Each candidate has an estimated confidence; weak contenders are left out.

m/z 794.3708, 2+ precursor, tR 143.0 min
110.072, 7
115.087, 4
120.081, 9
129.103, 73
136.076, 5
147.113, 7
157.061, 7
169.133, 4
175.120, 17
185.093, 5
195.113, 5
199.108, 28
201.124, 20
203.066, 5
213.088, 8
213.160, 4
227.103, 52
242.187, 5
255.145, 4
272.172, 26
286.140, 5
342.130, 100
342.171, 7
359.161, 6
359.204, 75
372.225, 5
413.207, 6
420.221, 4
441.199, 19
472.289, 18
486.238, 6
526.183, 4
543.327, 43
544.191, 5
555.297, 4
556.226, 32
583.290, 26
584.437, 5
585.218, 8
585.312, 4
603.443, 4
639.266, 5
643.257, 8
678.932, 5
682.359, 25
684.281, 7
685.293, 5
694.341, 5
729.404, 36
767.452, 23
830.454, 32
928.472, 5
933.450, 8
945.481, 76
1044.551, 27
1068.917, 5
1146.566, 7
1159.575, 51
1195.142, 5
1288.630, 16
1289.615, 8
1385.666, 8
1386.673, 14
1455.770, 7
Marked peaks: y1 +R (175.120); y2 +P (272.172); y3 +S (359.204); y4 +I (472.289); y5 +A (543.327); y6 +W (729.404); y7 +T (830.454); y8 +D (945.481); y9 +V (1044.551); y10 +D (1159.575); y11 +E (1288.630); y12 +P (1385.666); b2 +SD (203.066); b5 +PED (544.191); b6 +V (643.257); y2-NH3 (255.145); b5-H2O (526.183); internal-SP (185.093); internal-PE-CO (199.108); internal-IS (201.124); internal-DP (213.088); internal-PE (227.103); internal-DPE (342.130); internal-PEDV (441.199); internal-PEDVD (556.226)
Assignment: SDPEDVDTWAISPR
Est. probability: 0.99
PTMs: none; Mass error: +3.6 ppm; Matched intensity: 67%; Bond coverage: 12 of 13; Protein match: Serine/threonine-protein phosphatase 6 catalytic subunit (PPP6C, O00743)

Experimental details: The sample is from Homo sapiens. The sample: strain: HEK293T; material: cells; method: Q Exactive, data-dependent MS/MS. The technique used to fragment the peptides was HCD.